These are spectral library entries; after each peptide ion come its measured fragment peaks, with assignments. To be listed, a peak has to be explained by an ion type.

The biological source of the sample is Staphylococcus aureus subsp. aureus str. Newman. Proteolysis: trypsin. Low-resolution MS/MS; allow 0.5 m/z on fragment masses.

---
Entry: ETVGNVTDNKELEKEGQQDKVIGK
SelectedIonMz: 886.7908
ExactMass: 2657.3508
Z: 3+
peakList:
  317.3: 5.86  # y3
  544.5: 12.47  # y5
  582.4: 19.01  # b6-H2O or b16+++
  736.6: 9.26  # y13++
  758.3: 19.15  # y20+++
  810.3: 66.93  # y22+++
  844.0: 28.12  # b15++ or y23+++
  922.4: 34.04  # y16++
  972.7: 15.89  # y9
  973.7: 8.05  # y9 isotope
  979.8: 13.89  # y17++
  1030.4: 100.00  # y18++
  1058.5: 11.29  # b10
  1080.0: 43.40  # y19++
  1165.4: 51.33  # y21++
  1171.9: 12.58  # b21++
  1215.0: 18.75  # y22++
  1228.6: 27.44  # b22++
  1248.1: 15.22  # b23-NH3++ or b23-H2O++
  1256.9: 15.50  # b23++ or y23-NH3++
Probability: 99%

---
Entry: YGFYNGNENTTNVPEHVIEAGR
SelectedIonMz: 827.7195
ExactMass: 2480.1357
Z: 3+
peakList:
  303.1: 4.47  # y3
  368.1: 9.21  # b3
  391.2: 4.81  # y7++
  432.3: 3.22  # y4
  504.4: 40.70  # y9++
  545.4: 10.46  # y5
  553.7: 12.27  # y10++
  610.9: 7.72  # y11++
  628.4: 6.73  # b5-NH3
  644.4: 14.33  # y6
  712.0: 13.24  # y13++
  754.6: 41.65  # y20+++
  769.1: 25.61  # y14++
  890.6: 32.47  # y16++
  910.4: 13.89  # y8
  919.2: 88.62  # y17++
  976.3: 100.00  # y18++
  1007.6: 60.45  # y9
  1008.6: 32.64  # y9 isotope
  1057.8: 89.65  # y19++
  1090.3: 7.38  # b19++
  1131.4: 8.65  # y20++
  1159.5: 6.40  # y21++
  1220.7: 3.63  # y11
Probability: 99%